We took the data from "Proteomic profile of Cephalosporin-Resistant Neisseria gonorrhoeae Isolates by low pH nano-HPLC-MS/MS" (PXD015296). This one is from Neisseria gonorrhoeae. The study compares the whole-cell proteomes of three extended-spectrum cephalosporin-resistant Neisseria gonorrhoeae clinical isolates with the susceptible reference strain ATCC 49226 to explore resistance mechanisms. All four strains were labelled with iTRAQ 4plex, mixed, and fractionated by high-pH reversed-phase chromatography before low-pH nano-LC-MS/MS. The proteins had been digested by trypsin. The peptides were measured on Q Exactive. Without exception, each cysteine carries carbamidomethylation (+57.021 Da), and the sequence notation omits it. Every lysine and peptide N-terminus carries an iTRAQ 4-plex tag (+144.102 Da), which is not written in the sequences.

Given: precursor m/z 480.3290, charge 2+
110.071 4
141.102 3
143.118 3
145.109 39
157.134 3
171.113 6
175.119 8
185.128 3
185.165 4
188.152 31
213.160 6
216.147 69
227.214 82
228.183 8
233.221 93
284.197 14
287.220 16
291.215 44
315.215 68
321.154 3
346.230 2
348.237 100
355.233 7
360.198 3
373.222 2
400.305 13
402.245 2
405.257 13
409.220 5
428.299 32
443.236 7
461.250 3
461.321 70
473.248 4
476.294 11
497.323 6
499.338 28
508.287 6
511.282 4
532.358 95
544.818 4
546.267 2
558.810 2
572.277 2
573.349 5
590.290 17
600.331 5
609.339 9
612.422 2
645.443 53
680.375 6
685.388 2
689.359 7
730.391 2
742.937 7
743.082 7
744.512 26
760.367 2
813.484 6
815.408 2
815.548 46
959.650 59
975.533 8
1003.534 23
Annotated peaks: 291.215 is y1 +K, 348.237 is y2 +G, 461.321 is y3 +L, 532.358 is y4 +A, 645.443 is y5 +I, 744.512 is y6 +V, 216.147 is b1 +A, 315.215 is b2 +V, 428.299 is b3 +I, 499.338 is b4 +A, 612.422 is b5 +L, 188.152 is a1, 287.220 is a2, 400.305 is a3, 959.650 is precursor, 143.118 is internal LG-CO, 157.134 is internal IA-CO, 171.113 is internal LG, 185.128 is internal IA, 185.165 is internal VI-CO, 213.160 is internal VI, 284.197 is internal VIA, 355.233 is internal IALG, 145.109 is intact tag
Rank 1: AVIALGK (prob. 99%)
Chemical formula: C39[13C]6H82N10[15N]2O10 | Monoisotopic mass: 958.6419 Da | Error: +1.6 ppm | Intensity explained: 64% | Bonds covered: 6 of 6 | Source protein: 1-acyl-sn-glycerol-3-phosphate acyltransferase (plsC, Q59601) | Taxon: Neisseria gonorrhoeae | Neutral mass: 958.643 Da | Stretches of unproven order: none
Probable co-eluting peptide: VNDEKELTMPAGGK/4 at m/z 481.02, with 405.257 is y3, 473.248 is b3, 476.294 is y4, 573.349 is y5, 1003.534 is b6